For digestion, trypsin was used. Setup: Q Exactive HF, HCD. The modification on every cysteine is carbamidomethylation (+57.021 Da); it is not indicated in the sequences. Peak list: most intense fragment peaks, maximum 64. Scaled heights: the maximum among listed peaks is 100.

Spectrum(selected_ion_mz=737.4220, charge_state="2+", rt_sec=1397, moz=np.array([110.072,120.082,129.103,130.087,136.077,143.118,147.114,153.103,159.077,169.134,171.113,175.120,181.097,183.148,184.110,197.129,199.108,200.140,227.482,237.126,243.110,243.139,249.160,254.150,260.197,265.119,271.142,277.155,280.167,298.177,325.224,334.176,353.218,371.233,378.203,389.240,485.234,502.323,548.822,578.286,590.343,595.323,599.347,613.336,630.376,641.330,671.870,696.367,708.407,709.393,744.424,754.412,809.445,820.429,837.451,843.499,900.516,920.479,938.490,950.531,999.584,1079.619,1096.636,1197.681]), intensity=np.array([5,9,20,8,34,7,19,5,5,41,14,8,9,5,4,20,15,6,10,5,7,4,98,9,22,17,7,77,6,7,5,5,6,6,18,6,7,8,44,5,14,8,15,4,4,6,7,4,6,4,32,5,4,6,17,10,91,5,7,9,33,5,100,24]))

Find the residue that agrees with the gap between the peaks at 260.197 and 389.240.
Here the gap is 129.043, a match for glutamate (E) with its residue mass of 129.043.

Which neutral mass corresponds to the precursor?
1472.829 Da. Working: subtract the proton mass 1.00728 from the m/z, then multiply by 2.

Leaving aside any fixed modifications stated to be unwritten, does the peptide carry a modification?
No.

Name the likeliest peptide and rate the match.
IYTPVGVNQLEIK
Confidence: almost certain, 99%
Other possibilities: none close

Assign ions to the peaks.
129.103 = y1-H2O, 130.087 = y1-NH3, 136.077 = Y immonium, 147.114 = y1, 169.134 = internal PV-CO, 171.113 = internal TP-CO, 181.097 = internal TP-H2O, 197.129 = internal PV, 199.108 = internal TP, 243.110 = internal NQ, 249.160 = a2, 254.150 = internal PVG, 260.197 = y2, 265.119 = internal YT, 271.142 = internal GVN, 277.155 = b2, 280.167 = internal TPV-H2O, 298.177 = internal TPV, 353.218 = internal PVGV, 371.233 = y3-H2O, 378.203 = b3, 389.240 = y3, 485.234 = internal NQLE, 502.323 = y4, 548.822 = y10^2, 590.343 = y11-H2O^2, 595.323 = internal PVGVNQ, 599.347 = y11^2, 613.336 = b6-H2O, 671.870 = y12-H2O^2, 744.424 = y6, 843.499 = y7, 900.516 = y8, 999.584 = y9, 1079.619 = y10-NH3, 1096.636 = y10, 1197.681 = y11

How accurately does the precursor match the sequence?
Calc. m/z 737.4192, error +3.8 ppm.

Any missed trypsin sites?
Missed sites: 0.

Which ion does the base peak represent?
m/z 1096.636 is identified as y10, representing the last 10 residues (PVGVNQLEIK), charge 1+.